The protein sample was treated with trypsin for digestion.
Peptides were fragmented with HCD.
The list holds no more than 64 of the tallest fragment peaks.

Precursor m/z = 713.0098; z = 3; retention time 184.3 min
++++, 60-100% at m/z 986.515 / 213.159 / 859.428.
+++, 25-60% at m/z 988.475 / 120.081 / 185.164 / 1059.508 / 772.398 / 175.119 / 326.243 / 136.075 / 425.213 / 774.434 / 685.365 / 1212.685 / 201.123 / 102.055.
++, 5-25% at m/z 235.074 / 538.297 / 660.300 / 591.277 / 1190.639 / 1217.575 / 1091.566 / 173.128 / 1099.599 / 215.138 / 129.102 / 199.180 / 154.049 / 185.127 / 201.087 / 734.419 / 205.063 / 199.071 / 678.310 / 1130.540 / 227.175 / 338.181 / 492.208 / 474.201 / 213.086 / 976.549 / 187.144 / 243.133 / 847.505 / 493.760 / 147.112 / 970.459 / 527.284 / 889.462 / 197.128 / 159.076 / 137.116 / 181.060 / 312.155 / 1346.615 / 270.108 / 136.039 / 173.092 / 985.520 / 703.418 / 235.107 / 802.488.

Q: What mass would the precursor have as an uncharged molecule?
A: Mass (neutral) 2136.008 Da, computed as (m/z − 1.00728) × 3.

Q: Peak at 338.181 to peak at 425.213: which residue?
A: Taking the difference yields 87.032, in agreement with serine (S), residue mass 87.032.

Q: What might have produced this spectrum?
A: M(ox)GSSLVSIESAAESSFLSYR (confidence 0.99)

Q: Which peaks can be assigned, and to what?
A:
- y1, 175.119
- y2, 338.181
- y3, 425.213
- y4, 538.297
- y5, 685.365
- y6, 772.398
- y7, 859.428
- y8, 988.475
- y9, 1059.508
- y10, 1130.540
- y11, 1217.575
- y12, 1346.615
- b2, 205.063
- b5, 492.208
- b6, 591.277
- b7, 678.310
- y8-H2O, 970.459
- b5-H2O, 474.201
- b6-CH4SO, 527.284
- b7-H2O, 660.300
- int(SA), 159.076
- int(AE-CO), 173.092
- int(SL-CO), 173.128
- int(LV-CO), 185.164
- int(AE), 201.087
- int(SL), 201.123
- int(LV), 213.159
- int(IE-CO), 215.138
- int(SF), 235.107
- int(IE), 243.133
- imm(E), 102.055
- imm(F), 120.081
- imm(Y), 136.075